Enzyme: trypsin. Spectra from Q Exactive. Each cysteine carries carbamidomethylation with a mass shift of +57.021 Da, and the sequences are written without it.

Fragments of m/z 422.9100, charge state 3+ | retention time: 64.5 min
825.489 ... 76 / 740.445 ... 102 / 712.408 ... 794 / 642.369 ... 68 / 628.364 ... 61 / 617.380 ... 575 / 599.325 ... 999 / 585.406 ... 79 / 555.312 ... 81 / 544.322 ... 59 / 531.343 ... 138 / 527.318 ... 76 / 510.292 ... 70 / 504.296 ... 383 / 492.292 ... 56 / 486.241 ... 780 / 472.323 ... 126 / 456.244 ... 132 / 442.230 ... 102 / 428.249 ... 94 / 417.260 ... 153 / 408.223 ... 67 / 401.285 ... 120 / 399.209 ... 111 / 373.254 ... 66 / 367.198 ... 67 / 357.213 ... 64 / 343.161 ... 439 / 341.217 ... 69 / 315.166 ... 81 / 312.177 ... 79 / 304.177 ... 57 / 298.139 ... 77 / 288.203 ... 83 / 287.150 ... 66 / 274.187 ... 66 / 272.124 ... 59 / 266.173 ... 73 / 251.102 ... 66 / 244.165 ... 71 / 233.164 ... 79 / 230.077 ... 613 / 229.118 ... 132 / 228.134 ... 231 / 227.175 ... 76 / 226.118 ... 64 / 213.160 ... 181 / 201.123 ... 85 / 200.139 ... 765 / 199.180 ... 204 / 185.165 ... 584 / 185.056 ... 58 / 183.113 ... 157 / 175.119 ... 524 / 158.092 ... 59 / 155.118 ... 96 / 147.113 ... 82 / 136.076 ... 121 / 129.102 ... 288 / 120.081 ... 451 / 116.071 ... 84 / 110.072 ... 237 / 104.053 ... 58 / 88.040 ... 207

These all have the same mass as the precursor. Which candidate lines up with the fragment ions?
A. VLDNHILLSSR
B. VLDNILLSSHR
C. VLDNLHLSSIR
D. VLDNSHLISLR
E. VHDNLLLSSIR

The peptide is VLDNILLSSHR (B).

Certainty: high, 99%
Matched peaks: 175.119 -> y1, 312.177 -> y2, 399.209 -> y3, 486.241 -> y4, 599.325 -> y5, 712.408 -> y6, 825.489 -> y7, 213.160 -> b2, 442.230 -> b4, 555.312 -> b5, 158.092 -> y1-NH3, 185.165 -> a2, 527.318 -> a5, 341.217 -> internal NIL, 343.161 -> internal LDN, 456.244 -> internal LDNI, 88.040 -> imm D, 110.072 -> imm H